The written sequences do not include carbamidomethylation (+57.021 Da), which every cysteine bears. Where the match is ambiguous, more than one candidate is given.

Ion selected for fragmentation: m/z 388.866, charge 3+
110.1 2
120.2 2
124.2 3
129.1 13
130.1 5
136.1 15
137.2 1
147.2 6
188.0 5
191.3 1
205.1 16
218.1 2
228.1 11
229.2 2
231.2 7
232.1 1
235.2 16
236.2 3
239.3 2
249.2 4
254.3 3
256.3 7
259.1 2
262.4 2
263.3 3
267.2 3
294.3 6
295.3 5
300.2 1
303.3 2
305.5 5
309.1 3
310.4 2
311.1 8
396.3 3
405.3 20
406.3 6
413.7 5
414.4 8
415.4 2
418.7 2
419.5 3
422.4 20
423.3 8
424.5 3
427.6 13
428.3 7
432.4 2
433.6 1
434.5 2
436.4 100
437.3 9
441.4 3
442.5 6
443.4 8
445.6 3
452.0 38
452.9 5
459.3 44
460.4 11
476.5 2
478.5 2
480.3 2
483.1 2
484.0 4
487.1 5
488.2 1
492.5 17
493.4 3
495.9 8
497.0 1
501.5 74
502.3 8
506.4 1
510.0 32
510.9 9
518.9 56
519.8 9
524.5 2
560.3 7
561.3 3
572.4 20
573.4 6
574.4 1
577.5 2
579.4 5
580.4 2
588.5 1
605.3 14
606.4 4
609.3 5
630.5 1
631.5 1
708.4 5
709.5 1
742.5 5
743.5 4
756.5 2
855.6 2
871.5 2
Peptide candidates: {"YVRGEHEFK": "99%"}
Matched intensity: 46% | Cleavages seen: 5 of 8 | Residues whose order the peaks leave open: R3-E5, H6-E7
Explained peaks: y1 at 147.2 | y4 at 560.3 | y7^2 at 452.0 | y8^2 at 501.5 | b2 at 263.3 | b5 at 605.3 | b7 at 871.5 | b7^2 at 436.4 | b8^2 at 510.0 | y1-H2O at 129.1 | y3-H2O at 405.3 | y8-H2O^2 at 492.5 | a2 at 235.2 | b7-H2O^2 or b7-NH3^2 at 427.6 | imm(H) at 110.1 | imm(Y) at 136.1 | y3-H2O+i at 406.3 | y4+i at 561.3 | b5+i at 606.4

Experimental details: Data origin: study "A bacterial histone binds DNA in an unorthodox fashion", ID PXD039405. Conditions of this sample: organism: Bdellovibrio bacteriovorus; material: cells; extract: sucrose gradient top fraction (soluble cytosolic proteins); method: LTQ Orbitrap Velos, CID, 120 min stepped gradient. Cleaved with trypsin. The experiment used CID for fragmentation. Fragment tolerance: 0.5 m/z.